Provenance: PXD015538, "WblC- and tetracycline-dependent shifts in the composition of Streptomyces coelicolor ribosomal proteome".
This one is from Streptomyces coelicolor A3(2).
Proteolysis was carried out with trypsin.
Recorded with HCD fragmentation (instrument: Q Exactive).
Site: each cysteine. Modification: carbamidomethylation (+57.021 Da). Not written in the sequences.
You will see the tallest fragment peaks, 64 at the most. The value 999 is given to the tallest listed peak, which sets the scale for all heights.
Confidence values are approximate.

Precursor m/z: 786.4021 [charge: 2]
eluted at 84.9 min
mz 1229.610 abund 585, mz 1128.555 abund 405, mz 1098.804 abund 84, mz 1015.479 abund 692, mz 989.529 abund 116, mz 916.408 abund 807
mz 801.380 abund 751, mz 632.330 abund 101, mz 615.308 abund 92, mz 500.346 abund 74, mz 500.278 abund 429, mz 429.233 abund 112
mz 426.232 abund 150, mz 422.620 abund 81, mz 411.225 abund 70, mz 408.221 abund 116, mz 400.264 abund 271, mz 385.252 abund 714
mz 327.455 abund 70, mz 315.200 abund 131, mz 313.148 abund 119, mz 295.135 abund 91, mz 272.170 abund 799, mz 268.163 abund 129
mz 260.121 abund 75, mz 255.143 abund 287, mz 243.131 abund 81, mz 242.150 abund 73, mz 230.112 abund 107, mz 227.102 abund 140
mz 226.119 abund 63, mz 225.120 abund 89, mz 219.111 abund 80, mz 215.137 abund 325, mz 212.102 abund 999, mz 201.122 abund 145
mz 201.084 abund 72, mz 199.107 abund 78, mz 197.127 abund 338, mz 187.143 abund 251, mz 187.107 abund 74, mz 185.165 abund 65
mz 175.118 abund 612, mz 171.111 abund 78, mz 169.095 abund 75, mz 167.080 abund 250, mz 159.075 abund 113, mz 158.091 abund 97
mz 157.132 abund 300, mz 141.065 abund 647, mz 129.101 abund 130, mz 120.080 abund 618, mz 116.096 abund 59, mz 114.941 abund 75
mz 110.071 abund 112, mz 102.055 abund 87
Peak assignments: 175.118 is y1; 272.170 is y2; 385.252 is y3; 500.278 is y4; 615.308 is y5; 801.380 is y6; 916.408 is y7; 1015.479 is y8; 1128.555 is y9; 1229.610 is y10; 159.075 is b2; 230.112 is b3; 158.091 is y1-17; 255.143 is y2-17; 141.065 is b2-18; 212.102 is b3-18; 426.232 is b5-18; 187.143 is internal IT-28; 197.127 is internal IT-18; 215.137 is internal IT; 429.233 is internal TLVD
Interpretation: GTAITLVDWDDIPR
Assignment confidence: confident, 99%
Not ruled out: nothing close
Mods: none; Mass error: -6.0 ppm; Bonds covered: 12 of 13; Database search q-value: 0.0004; Precursor neutral mass: 1570.790 Da; Order taken from the database: G1-T2